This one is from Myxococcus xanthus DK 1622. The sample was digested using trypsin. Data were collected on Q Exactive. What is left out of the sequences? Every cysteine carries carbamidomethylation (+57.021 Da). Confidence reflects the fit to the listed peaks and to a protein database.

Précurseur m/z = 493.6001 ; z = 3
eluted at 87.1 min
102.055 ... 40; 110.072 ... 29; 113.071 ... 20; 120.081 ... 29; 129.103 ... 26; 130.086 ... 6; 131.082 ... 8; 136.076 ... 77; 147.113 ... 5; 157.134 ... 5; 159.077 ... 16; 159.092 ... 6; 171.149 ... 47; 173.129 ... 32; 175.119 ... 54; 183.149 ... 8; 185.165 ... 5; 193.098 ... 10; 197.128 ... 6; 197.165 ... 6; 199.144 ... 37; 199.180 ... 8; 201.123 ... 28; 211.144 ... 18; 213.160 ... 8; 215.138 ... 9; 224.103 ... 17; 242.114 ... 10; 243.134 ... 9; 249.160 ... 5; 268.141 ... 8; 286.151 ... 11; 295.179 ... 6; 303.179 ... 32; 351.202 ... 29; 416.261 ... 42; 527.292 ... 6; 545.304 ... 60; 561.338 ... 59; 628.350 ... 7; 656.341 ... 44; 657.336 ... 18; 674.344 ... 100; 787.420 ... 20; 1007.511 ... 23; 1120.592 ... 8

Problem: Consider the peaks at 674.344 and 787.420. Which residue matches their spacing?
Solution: A gap of 113.076 fits leucine or isoleucine (L/I), residue mass 113.084.

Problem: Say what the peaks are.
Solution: [(175.119, "y1"), (303.179, "y2"), (416.261, "y3"), (545.304, "y4"), (674.344, "y5"), (787.420, "y6"), (1007.511, "y8"), (1120.592, "y9"), (159.077, "b2"), (286.151, "y2-NH3"), (527.292, "y4-H2O"), (656.341, "y5-H2O"), (242.114, "b3-H2O"), (131.082, "a2"), (173.129, "TV-CO internal"), (185.165, "VL-CO internal"), (201.123, "TV internal"), (213.160, "VL internal"), (215.138, "LE-CO internal"), (243.134, "LE internal"), (102.055, "Imm-E"), (136.076, "Imm-Y")]

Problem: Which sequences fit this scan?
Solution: GTTVLGYLEEIQR
Assignment confidence: secure

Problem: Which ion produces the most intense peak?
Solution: That peak, m/z 674.344, is y5: the last 5 residues (EEIQR), charge 1+.